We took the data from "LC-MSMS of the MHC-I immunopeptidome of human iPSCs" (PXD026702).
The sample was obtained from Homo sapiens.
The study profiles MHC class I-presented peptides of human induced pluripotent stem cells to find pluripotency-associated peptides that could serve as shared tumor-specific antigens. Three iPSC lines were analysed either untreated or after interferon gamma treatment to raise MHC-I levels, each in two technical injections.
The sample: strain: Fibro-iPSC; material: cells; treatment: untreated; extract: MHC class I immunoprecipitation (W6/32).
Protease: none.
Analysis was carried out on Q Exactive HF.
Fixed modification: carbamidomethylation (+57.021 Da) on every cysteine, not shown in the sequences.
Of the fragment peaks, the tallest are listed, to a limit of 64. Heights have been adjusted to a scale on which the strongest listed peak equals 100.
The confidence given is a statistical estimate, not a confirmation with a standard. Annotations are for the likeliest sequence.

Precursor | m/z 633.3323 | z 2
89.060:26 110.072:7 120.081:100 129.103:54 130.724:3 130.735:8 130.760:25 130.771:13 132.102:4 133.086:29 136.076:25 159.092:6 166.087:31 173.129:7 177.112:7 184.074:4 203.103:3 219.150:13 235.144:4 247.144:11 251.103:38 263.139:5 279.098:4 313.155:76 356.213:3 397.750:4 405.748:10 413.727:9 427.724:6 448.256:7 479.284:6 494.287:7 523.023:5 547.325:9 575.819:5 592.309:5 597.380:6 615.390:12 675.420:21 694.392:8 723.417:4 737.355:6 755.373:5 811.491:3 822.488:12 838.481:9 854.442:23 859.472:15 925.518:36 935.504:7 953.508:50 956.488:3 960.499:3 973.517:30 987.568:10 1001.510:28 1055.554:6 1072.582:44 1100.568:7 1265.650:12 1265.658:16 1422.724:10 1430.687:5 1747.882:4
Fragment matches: Imm-F 120.081, y2 313.155, b8 953.508, a2 251.103, a8 925.518, y1 166.087, Imm-Y 136.076, b7 854.442, p 1265.658, y7 859.472, internal-VF-CO 219.150, internal-VF 247.144, y8 987.568, y8++ 494.287, internal-GKYV 448.256, b8-H2O 935.504, b6-H2O 737.355, b7++ 427.724, internal-YV 263.139, y9++ 575.819, b6 755.373, b5 592.309, b2 279.098, internal-YV-CO 235.144
Call: DYKGKYVVFF
Probability correct: 0.99
Monoisotopic mass: 1264.6492 Da; Error: +0.7 ppm; Intensity explained: 52%; Protein: Peroxiredoxin-1 (PRDX1, Q06830); Position in protein: 33-42; Neutral mass: 1264.650 Da